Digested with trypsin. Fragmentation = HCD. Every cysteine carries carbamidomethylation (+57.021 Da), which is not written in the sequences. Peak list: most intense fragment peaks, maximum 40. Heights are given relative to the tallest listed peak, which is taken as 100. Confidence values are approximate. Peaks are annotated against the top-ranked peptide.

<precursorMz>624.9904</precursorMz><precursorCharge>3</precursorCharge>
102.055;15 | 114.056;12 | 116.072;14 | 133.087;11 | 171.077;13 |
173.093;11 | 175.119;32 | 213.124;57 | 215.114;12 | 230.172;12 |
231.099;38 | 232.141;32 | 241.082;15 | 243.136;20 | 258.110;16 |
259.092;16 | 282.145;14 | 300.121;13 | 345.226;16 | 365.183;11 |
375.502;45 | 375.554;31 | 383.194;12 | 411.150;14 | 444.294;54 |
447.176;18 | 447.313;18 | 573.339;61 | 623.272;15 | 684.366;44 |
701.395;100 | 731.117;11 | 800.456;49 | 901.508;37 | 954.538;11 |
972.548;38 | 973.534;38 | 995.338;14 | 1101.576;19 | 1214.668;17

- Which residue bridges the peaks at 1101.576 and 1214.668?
  The match is leucine or isoleucine (L/I): gap 113.092, residue mass 113.084.

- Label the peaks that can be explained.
  175.119 y1 | 232.141 y2 | 345.226 y3 | 444.294 y4 | 573.339 y5 | 701.395 y6 | 800.456 y7 | 901.508 y8 | 972.548 y9 | 1101.576 y10 | 1214.668 y11 | 114.056 b1 | 213.124 b2 | 215.114 y2-NH3 | 684.366 y6-NH3 | 954.538 y9-H2O | 282.145 b3-H2O | 383.194 b4-H2O | 173.093 internal AT | 231.099 internal TE | 241.082 internal EE-H2O | 243.136 internal EL | 258.110 internal QE | 259.092 internal EE | 447.176 internal STEE | 102.055 immonium E

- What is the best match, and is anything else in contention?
  [Acetyl]-AVSTEELEATVQEVLGR
Est. probability: 0.99

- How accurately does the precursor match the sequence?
  Since the calculated m/z is 624.9898, the error works out to +0.9 ppm.